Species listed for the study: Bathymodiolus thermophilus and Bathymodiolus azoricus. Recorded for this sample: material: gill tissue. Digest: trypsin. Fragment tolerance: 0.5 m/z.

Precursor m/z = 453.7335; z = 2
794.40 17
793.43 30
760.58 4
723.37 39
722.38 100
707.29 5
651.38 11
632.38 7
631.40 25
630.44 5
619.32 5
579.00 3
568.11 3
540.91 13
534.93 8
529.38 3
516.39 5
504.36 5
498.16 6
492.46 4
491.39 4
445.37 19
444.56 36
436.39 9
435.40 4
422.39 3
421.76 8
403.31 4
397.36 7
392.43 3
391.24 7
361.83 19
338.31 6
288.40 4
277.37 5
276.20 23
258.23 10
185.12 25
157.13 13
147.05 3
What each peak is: y1 (147.05), y2 (276.20), y3 (391.24), y4 (504.36), y5 (651.38), y6 (722.38), y6++ (361.83), y7 (793.43), y7++ (397.36), b2 (185.12), b4 (403.31), b5 (516.39), b6 (631.40), y2-H2O (258.23), a2 (157.13), precursor-H2O++ (444.56), b6 M+1 (632.38), y6 M+1 (723.37), y7 M+1 (794.40)
Leading candidate: IAAM[+15.9949]LDEK (confidence 0.99)
Modifications: oxidation on M4 | Formula: C38H67N9O14S | Monoisotopic mass: 905.4528 Da | Precursor error: -0.4 ppm | Share of listed intensity explained: 76% | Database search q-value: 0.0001 | Stretches of unproven order: none